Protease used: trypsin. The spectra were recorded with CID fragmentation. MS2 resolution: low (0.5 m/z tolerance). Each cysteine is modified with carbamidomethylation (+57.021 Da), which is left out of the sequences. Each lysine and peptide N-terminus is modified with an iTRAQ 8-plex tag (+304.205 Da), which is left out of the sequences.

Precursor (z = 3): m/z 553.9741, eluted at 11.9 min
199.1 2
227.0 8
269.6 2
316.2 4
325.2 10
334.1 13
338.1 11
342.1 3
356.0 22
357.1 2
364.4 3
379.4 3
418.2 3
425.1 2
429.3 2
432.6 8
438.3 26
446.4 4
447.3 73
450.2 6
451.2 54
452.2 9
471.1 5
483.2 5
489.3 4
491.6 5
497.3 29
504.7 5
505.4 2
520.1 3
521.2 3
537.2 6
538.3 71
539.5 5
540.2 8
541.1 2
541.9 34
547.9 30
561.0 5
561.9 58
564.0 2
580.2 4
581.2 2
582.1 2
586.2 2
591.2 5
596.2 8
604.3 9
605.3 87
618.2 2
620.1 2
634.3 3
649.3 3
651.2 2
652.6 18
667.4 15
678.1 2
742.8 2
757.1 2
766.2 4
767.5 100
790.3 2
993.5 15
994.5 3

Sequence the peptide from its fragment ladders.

Precursor at m/z 553.9741 and 3+, hence neutral mass 1658.900 Da.

y series, read from the C-terminus, starting from water plus a proton (19.018):
y1 451.2: +432.2 = K(+304.21)
y2 538.3: +87.1 = S
y3 667.4: +129.1 = E
Taking the last y ion from MH+ leaves 992.5 = a gap, left open

We read the b series from the N-terminus, starting from a proton (1.007):
b1 418.2: +417.2 = L/I with the terminal +304.21
b2 489.3: +71.1 = A
b3 652.6: +163.3 = Y
b4 767.5: +114.9 = D
b6 993.5: +226.0 = a mass that would fit E + P, or L/I + L/I
Last b ion to MH+ minus water: 648.4 = a gap, left open

That gives LAYD{226.0}ESK; these steps do not settle the rest. Leu and Ile weigh the same, so both are written L.

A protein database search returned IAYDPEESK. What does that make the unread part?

226.0: PE, 226.095 by calculation
Whole peptide: calculated 1658.898 Da, measured 1658.900.

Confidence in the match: 0.99
Explained peaks: y3++ at 334.1 | b1 at 418.2 | b5++ at 432.6 | y5-H2O++ at 438.3 | y5++ at 447.3 | y1 at 451.2 | y1 isotope at 452.2 | b2 at 489.3 | b6++ at 497.3 | y6++ at 504.7 | y2 at 538.3 | parent-H2O+++ at 547.9 | b7++ at 561.9 | y7++ at 586.2 | b8++ at 605.3 | b3-H2O at 634.3 | b3 at 652.6 | y3 at 667.4 | b4 at 767.5 | b6 at 993.5 | b6 isotope at 994.5